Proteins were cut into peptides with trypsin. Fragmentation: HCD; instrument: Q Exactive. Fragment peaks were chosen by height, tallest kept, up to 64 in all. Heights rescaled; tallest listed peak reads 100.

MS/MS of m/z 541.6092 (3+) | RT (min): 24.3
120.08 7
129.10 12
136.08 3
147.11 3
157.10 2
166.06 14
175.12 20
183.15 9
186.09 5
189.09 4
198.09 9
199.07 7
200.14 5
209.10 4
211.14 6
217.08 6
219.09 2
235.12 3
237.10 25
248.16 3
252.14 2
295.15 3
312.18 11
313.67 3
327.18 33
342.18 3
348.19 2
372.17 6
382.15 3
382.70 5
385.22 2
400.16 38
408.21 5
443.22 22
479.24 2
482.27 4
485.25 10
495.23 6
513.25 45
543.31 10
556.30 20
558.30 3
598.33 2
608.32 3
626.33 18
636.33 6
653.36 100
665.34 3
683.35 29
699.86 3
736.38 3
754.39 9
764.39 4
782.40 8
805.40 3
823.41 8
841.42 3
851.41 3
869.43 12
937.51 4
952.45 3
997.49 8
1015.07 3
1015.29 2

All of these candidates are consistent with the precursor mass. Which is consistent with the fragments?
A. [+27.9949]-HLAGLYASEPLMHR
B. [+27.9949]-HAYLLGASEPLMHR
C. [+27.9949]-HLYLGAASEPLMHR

It's B: [+27.9949]-HAYLLGASEPLMHR. b and y ions matched to peaks: 13 for A, 19 for B and 13 for C.

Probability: 0.90
What each peak is:
175.12 → y(1)
312.18 → y(2)
443.22 → y(3)
556.30 → y(4)
653.36 → y(5)
327.18 → y(5)++
782.40 → y(6)
869.43 → y(7)
997.49 → y(9)
166.06 → b(1)
237.10 → b(2)
400.16 → b(3)
513.25 → b(4)
626.33 → b(5)
313.67 → b(5)++
683.35 → b(6)
342.18 → b(6)++
754.39 → b(7)
841.42 → b(8)
295.15 → y(2)-NH3
636.33 → y(5)-NH3
764.39 → y(6)-H2O
382.70 → y(6)-H2O++
851.41 → y(7)-H2O
219.09 → b(2)-H2O
382.15 → b(3)-H2O
495.23 → b(4)-H2O
608.32 → b(5)-H2O
665.34 → b(6)-H2O
736.38 → b(7)-H2O
823.41 → b(8)-H2O
952.45 → b(9)-H2O
209.10 → a(2)
372.17 → a(3)
485.25 → a(4)
598.33 → a(5)
183.15 → int. PL-CO
189.09 → int. SE-CO
199.07 → int. SE-H2O
211.14 → int. PL
217.08 → int. SE
348.19 → int. AYL
479.24 → int. PLMH
136.08 → immonium Y